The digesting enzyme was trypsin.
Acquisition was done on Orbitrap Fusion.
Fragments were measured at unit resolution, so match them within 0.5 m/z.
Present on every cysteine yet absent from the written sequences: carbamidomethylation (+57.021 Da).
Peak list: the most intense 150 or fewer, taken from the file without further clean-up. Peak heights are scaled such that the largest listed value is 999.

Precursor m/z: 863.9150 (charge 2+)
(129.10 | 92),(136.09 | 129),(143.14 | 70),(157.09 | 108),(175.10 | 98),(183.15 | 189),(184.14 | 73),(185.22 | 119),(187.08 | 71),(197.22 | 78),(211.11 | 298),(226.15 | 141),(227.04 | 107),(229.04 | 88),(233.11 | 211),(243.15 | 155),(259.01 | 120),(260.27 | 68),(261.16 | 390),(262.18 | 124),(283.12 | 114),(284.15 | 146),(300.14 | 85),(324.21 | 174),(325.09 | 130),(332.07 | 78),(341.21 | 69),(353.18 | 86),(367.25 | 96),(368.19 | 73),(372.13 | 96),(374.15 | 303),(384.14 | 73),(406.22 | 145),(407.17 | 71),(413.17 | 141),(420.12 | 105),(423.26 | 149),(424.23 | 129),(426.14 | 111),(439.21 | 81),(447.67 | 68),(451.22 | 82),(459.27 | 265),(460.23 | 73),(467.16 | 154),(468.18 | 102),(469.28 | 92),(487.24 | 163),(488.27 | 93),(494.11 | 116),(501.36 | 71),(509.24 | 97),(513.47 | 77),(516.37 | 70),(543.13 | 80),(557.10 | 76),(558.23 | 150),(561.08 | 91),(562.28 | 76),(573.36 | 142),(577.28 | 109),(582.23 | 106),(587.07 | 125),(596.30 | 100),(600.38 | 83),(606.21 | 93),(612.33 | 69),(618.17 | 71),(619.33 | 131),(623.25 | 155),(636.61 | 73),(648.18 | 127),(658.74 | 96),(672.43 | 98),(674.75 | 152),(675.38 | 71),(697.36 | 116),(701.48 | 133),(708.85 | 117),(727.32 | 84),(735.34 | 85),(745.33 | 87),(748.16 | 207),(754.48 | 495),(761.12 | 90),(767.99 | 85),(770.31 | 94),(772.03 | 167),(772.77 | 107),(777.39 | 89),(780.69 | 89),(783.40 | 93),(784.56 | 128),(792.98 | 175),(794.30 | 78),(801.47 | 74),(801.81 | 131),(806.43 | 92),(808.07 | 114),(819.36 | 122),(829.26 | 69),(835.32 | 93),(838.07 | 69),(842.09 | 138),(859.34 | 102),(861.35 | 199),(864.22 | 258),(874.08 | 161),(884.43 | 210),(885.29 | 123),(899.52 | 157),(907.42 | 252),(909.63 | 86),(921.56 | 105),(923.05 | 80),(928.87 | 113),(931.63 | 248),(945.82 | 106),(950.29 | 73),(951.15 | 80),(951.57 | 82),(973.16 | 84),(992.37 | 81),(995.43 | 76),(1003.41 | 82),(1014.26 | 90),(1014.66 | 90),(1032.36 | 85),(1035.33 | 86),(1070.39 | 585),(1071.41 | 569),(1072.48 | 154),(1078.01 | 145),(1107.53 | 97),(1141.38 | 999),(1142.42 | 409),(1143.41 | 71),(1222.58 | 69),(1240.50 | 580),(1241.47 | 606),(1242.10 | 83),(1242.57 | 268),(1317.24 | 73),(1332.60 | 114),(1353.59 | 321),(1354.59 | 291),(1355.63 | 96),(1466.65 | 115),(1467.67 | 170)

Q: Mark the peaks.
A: 157.09 = y1-18, 175.10 = y1, 233.11 = a2, 243.15 = b2-18, 261.16 = b2, 332.07 = y3-17, 374.15 = b3, 406.22 = y4, 459.27 = a4, 487.24 = b4, 606.21 = y6-17, 623.25 = y6, 770.31 = y7, 884.43 = y8, 885.29 = y8 isotope, 995.43 = y9-18, 1070.39 = y10, 1141.38 = y11, 1142.42 = y11 isotope, 1222.58 = y12-18, 1240.50 = y12, 1353.59 = y13, 1354.59 = y13 isotope, 1466.65 = y14

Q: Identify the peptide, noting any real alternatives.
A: YPIIVAGENFGCGSSR
Confidence in the match: 0.99

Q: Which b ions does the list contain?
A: b2, b3 and b4.

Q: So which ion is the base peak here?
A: Identity of m/z 1141.38: y11 - the last 11 residues (AGENFGCGSSR), charge 1+.

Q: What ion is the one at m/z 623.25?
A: You are looking at y6 at m/z 623.25, which corresponds to the last 6 residues (GCGSSR), charge 1+.

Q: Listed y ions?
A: y1, y4, y6, y7, y8, y10, y11, y12, y13 and y14.